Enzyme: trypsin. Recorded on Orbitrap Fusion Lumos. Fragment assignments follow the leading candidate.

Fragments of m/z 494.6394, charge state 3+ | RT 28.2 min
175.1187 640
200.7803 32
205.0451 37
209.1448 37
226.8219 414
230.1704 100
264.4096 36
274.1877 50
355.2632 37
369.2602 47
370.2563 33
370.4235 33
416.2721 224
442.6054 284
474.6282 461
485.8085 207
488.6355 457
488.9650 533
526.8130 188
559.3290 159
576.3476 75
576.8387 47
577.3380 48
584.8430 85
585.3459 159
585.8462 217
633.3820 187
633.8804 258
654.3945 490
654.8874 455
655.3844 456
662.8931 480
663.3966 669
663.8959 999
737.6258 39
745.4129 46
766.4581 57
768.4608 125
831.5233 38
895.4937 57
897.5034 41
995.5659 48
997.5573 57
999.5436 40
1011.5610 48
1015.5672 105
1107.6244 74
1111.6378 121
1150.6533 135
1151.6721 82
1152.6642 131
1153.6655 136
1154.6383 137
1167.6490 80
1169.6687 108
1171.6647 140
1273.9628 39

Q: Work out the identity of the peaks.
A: 175.1187 = y1 +R | 559.3290 = y4 +EVR | 369.2602 = b1^2 +[TMTpro]-K[TMTpro] | 526.8130 = b4^2 +ADE | 576.3476 = b5^2 +V | 654.3945 = b6^2 +R | 488.6355 = parent-H2O^3 | 488.9650 = parent-NH3^3

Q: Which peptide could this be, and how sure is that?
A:
* [TMTpro]-K[TMTpro]ADEVRR (95%)

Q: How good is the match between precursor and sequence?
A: The error is -0.5 ppm, given a calculated m/z of 494.6396.